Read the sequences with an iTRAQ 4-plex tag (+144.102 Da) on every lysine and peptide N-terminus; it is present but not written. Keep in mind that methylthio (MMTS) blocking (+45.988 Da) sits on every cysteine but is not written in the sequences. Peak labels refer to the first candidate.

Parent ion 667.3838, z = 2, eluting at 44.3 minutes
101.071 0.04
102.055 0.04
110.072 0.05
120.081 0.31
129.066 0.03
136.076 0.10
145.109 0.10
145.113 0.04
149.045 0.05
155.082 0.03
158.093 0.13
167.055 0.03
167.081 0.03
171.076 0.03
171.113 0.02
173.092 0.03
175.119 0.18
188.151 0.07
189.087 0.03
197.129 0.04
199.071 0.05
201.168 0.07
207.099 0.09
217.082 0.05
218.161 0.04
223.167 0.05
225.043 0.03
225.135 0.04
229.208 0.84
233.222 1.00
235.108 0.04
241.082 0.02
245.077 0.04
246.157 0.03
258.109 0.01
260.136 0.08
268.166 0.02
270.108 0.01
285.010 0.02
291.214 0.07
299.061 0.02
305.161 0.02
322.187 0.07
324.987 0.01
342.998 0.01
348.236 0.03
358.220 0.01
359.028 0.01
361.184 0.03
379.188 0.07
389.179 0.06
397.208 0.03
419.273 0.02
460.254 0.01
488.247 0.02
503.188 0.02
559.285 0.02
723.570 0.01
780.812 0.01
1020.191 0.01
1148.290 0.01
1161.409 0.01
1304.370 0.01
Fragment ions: 291.21: y1+; 348.24: y2+; 419.27: y3+; 260.14: b1+; 389.18: b2+; 488.25: b3+; 559.29: b4+; 361.18: a2+; 460.25: a3+; 102.06: imm. E; 145.11: tag ion
Peptide candidates:
#1 N[+0.9840]EVAALTAAGK (65%)
#2 DIDILNSAGK (5%)
The evidence is split between these peptides.
Observed mass: 1332.753 Da

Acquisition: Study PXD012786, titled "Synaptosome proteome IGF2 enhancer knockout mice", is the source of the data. Material from Mus musculus was analysed. Sample details: strain: 129S1 background; material: striatal synaptosomes; itraq channels: wild type and Igf2 enhancer knockout striatum pools. The digest was prepared with trypsin. The instrument used was Q Exactive.